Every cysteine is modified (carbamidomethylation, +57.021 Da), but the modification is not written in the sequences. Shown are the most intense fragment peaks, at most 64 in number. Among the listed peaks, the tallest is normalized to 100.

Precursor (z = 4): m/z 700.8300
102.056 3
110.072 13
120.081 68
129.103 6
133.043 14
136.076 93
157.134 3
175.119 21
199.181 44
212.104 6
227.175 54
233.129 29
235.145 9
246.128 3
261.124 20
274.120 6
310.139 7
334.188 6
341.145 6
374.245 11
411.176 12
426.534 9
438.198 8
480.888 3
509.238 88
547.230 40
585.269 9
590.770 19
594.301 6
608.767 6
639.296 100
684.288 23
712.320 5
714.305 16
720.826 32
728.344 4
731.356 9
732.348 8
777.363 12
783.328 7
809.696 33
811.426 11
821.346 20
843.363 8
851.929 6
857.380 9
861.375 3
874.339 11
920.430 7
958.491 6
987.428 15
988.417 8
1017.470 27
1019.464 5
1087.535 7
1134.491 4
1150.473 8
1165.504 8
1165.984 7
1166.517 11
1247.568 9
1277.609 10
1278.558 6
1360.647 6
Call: ILFPPDQFECLYPYPVHHPCDR
Assignment confidence: 99%
PTMs: only the fixed ones | Formula: C130H182N32O34S2 | Calculated mass: 2799.2938 Da | Share of listed intensity explained: 86% | Bonds covered: 16 of 21 | Protein match: Hypoxia-inducible factor 1-alpha inhibitor (HIF1AN, Q9NWT6) | Species: Homo sapiens | Measured neutral mass: 2799.291 Da
Fragment ions: 175.12 -> y(1)+, 547.23 -> y(4)+, 274.12 -> y(4)++, 684.29 -> y(5)+, 821.35 -> y(6)+, 411.18 -> y(6)++, 920.43 -> y(7)+, 1017.47 -> y(8)+, 509.24 -> y(8)++, 590.77 -> y(9)++, 1277.61 -> y(10)+, 639.30 -> y(10)++, 426.53 -> y(10)+++, 720.83 -> y(11)++, 480.89 -> y(11)+++, 777.36 -> y(12)++, 857.38 -> y(13)++, 1165.50 -> y(18)++, 809.70 -> y(19)+++, 227.18 -> b(2)+, 374.25 -> b(3)+, 811.43 -> b(7)+, 958.49 -> b(8)+, 1087.54 -> b(9)+, 1247.57 -> b(10)+, 1360.65 -> b(11)+, 712.32 -> y(11)-NH3++, 1278.56 -> y(20)-H2O++, 199.18 -> a(2)+, 233.13 -> int YP-CO, 261.12 -> int YP, 310.14 -> int PPD, 334.19 -> int PVH, 341.15 -> int PDQ, 438.20 -> int PPDQ, 585.27 -> int PPDQF, 594.30 -> int PYPVH, 714.31 -> int PPDQFE, 102.06 -> E immonium, 110.07 -> H immonium, 120.08 -> F immonium, 133.04 -> C(cam) immonium, 136.08 -> Y immonium

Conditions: The biological source of the sample is Homo sapiens. The sample: strain: HEK293T; medium: DMEM with 10% fetal calf serum and 2 mM glutamine; method: Q Exactive, HCD, label-free. The peptide ions were fragmented by HCD.